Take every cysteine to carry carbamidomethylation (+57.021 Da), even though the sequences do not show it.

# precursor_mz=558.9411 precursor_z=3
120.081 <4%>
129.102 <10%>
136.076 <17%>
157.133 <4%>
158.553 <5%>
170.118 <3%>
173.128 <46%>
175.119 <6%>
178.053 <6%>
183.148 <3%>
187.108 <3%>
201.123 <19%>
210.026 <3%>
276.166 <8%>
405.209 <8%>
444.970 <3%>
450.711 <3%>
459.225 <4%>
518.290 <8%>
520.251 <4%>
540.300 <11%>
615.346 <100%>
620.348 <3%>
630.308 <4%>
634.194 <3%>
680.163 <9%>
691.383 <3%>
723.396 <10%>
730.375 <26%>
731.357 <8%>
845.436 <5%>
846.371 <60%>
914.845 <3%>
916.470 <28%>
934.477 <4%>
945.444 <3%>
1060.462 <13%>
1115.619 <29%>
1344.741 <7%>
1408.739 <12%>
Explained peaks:
  175.119 y1
  276.166 y2
  405.209 y3
  518.290 y4
  615.346 y5
  730.375 y6
  520.251 b4
  731.357 b6
  846.371 b7
  945.444 b8
  1060.462 b9
  120.081 imm. F
Top hit: SERFPNDVDPIETR
Confidence: 99%
Also possible: none
Chemical formula: C71H111N21O26
Theoretical neutral mass: 1673.8009 Da
Error: +0.3 ppm
Matched intensity: 49%
Backbone bonds with an ion: 9 of 13
Protein match: Pyruvate dehydrogenase E1 component (aceE, P0AFG9)
Protein's organism: Escherichia coli
Neutral mass: 1673.801 Da
Order not shown by the fragments: S1-F4, P5-N6

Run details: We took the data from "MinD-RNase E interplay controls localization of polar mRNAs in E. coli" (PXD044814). Taxon: Escherichia coli. Sample details: strain: chi1488 (minicell-producing); material: minicells (cell poles); extract: anti-GFP pull-down of MS2-GFP-bound RNA, on-bead tryptic digest. Protease: trypsin. What were the spectra measured on? Q Exactive Plus. Processing: isotope clusters collapsed and converted to charge 1; other peaks left as measured.